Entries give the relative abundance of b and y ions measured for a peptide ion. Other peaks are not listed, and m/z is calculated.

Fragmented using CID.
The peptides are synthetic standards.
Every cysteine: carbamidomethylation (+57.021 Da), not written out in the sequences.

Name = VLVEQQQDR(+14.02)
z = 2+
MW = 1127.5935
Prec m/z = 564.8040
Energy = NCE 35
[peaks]
189.135 = 6 (y1)
213.160 = 38 (b2)
304.162 = 12 (y2)
312.228 = 19 (b3)
344.672 = 7 (y5^2+)
409.194 = 4 (y6^2+)
432.220 = 25 (y3)
441.271 = 21 (b4)
458.728 = 100 (y7^2+)
515.270 = 15 (y8^2+)
560.279 = 7 (y4)
688.337 = 48 (y5)
697.388 = 10 (b6)
817.380 = 94 (y6)
825.446 = 7 (b7)
916.448 = 78 (y7)
940.473 = 7 (b8)
1029.532 = 1 (y8)

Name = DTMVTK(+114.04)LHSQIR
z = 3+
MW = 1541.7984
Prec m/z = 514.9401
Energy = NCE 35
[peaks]
175.119 = 2 (y1)
217.082 = 8 (b2)
320.680 = 2 (y5^2+)
348.122 = 7 (b3)
377.222 = 5 (y6^2+)
395.692 = 1 (b6^2+)
447.191 = 8 (b4)
452.234 = 2 (b7^2+)
498.291 = 11 (y7^2+)
503.294 = 18 (y4)
548.238 = 1 (b5)
548.815 = 100 (y8^2+)
598.349 = 66 (y9^2+)
640.353 = 2 (y5)
663.869 = 69 (y10^2+)
684.851 = 1 (b11^2+)
714.393 = 3 (y11^2+)
753.437 = 1 (y6)

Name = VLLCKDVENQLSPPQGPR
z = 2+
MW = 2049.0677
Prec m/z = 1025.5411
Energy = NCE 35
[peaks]
329.193 = 2 (y3)
486.274 = 2 (b4)
554.305 = 5 (y5)
614.369 = 2 (b5)
651.357 = 100 (y6)
729.396 = 6 (b6)
738.389 = 33 (y7)
782.908 = 5 (y14^2+)
828.465 = 7 (b7)
851.473 = 13 (y8)
862.923 = 8 (y15^2+)
919.465 = 12 (y16^2+)
957.507 = 10 (b8)
976.007 = 1 (y17^2+)
979.532 = 7 (y9)
1071.550 = 3 (b9)
1093.575 = 18 (y10)
1199.609 = 4 (b10)
1222.617 = 15 (y11)
1312.693 = 11 (b11)
1321.686 = 12 (y12)
1399.725 = 41 (b12)
1436.713 = 16 (y13)
1496.778 = 1 (b13)
1564.808 = 4 (y14)
1721.889 = 4 (b15)
1724.839 = 2 (y15)

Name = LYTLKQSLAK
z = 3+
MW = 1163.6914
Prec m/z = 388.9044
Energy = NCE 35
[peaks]
273.666 = 1 (y5^2+)
277.155 = 13 (b2)
331.234 = 1 (y3)
337.713 = 3 (y6^2+)
378.202 = 2 (b3)
394.255 = 2 (y7^2+)
418.266 = 4 (y4)
444.779 = 100 (y8^2+)
509.800 = 1 (b9^2+)
526.311 = 31 (y9^2+)
546.325 = 2 (y5)
674.420 = 1 (y6)

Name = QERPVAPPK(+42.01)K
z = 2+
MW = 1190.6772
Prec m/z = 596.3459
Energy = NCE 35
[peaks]
317.218 = 3 (y2)
389.714 = 1 (b7^2+)
414.271 = 22 (y3)
511.324 = 80 (y4)
523.293 = 3 (b9^2+)
582.361 = 15 (y5)
610.331 = 12 (b5)
681.429 = 100 (y6)
778.482 = 20 (y7)
1045.579 = 16 (b9)
1063.626 = 4 (y9)

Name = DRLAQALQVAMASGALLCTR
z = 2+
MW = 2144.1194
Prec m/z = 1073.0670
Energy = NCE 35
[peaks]
436.197 = 1 (y3)
540.270 = 1 (y10^2+)
549.281 = 1 (y4)
655.352 = 2 (b6)
768.436 = 2 (b7)
790.424 = 2 (y7)
877.456 = 3 (y8)
896.495 = 3 (b8)
937.503 = 2 (y18^2+)
948.493 = 5 (y9)
995.563 = 3 (b9)
1015.554 = 100 (y19^2+)
1079.534 = 2 (y10)
1150.571 = 8 (y11)
1197.641 = 4 (b11)
1249.639 = 6 (y12)
1268.678 = 2 (b12)
1355.710 = 2 (b13)
1377.698 = 6 (y13)
1483.769 = 2 (b15)
1490.782 = 4 (y14)
1561.819 = 3 (y15)
1596.853 = 2 (b16)
1709.937 = 2 (b17)
1760.915 = 2 (y17)
1873.999 = 2 (y18)